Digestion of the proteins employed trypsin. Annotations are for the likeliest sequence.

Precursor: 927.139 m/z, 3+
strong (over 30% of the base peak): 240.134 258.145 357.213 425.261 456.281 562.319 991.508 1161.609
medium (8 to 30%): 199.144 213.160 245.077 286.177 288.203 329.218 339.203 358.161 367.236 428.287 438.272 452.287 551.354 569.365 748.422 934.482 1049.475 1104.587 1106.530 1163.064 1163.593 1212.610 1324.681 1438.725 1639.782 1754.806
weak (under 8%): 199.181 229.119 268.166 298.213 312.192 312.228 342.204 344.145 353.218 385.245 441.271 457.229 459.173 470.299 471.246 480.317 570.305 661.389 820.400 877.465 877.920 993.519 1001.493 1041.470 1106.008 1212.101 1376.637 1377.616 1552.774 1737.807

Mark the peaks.
int(VV) 199.14; int(VI) 213.16; int(ID) 229.12; b3-18 240.13; int(DE) 245.08; b3 258.15; int(SVV-18) 268.17; int(SVV) 286.18; y2 288.20; int(VVV) 298.21; int(VVI) 312.23; a4 329.22; b4-18 339.20; int(IID) 342.20; int(DEV) 344.15; b4 357.21; int(IDE) 358.16; int(SVVV) 385.25; y3 425.26; a5 428.29; b5-18 438.27; int(VIID) 441.27; b5 456.28; int(IDEV) 457.23; int(DEVD) 459.17; int(IIDE) 471.25; b6-18 551.35; y4 562.32; b6 569.37; y5 661.39; y6 748.42; y15^2+ 820.40; y7 877.47; y16^2+ 877.92; y8 934.48; y9 991.51; y19^2+ 1049.48; y10 1104.59; y20^2+ 1106.01; y11 1161.61; y22^2+ 1212.10; y22^2+ iso1 1212.61; y12 1324.68; y13 1438.73; y14 1552.77; y15 1639.78; y16-17 1737.81; y16 1754.81

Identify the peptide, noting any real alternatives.
ASVVVIIDEVDSNNYGLGGESVHHLR, 0.99

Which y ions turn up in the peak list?
y2, y3, y4, y5, y6, y7, y8, y9, y10, y11, y12, y13, y14, y15, y16, y19, y20 and y22.

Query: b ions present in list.
b3, b4, b5 and b6.

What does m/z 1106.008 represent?
m/z 1106.008 is identified as y20^2+, representing the last 20 residues (IDEVDSNNYGLGGESVHHLR), charge 2+.

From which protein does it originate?
Tautomerase (HGK51_04480, A0ABD7CDJ7, Helicobacter pylori), residues 40 to 65 (shared; other genes: 2).